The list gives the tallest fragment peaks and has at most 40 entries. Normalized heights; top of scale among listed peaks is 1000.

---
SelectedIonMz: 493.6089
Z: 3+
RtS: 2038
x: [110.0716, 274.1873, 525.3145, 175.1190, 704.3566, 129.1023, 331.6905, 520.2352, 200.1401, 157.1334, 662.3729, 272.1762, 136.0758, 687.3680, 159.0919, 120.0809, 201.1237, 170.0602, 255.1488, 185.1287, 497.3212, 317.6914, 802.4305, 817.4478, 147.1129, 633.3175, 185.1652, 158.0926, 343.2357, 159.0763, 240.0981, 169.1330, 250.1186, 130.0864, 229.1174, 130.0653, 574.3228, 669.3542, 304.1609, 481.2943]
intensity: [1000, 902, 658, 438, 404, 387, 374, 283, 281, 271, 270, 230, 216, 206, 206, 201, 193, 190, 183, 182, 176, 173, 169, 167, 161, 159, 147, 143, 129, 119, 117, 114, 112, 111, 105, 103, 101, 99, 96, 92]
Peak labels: y1 +R 175.1190, y2 +V 274.1873, y6 704.3566, y7 +I 817.4478, b5 525.3145, b6 +H 662.3729, b6++ 331.6905, y1-NH3 158.0926, b2-NH3++ 120.0809, a5 497.3212, int(IS) 201.1237, int(LD) 229.1174, H immonium 110.0716
Possible identities: {"RVPTAHISLDDVR": "90%"}
Modified residues: none; Calculated mass: 1477.8001 Da; Error: +3.2 ppm; Backbone bonds with an ion: 5 of 12; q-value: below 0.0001; Observed mass: 1477.805 Da

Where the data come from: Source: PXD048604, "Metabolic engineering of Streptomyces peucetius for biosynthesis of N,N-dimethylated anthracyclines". Organism of origin: Streptomyces peucetius subsp. caesius. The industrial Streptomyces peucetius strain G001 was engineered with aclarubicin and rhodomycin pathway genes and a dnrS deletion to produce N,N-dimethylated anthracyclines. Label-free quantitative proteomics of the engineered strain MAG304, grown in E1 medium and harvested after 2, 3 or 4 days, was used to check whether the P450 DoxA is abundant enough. Proteins were cut into peptides with trypsin. Fragment spectra were generated by HCD and measured on Q Exactive HF.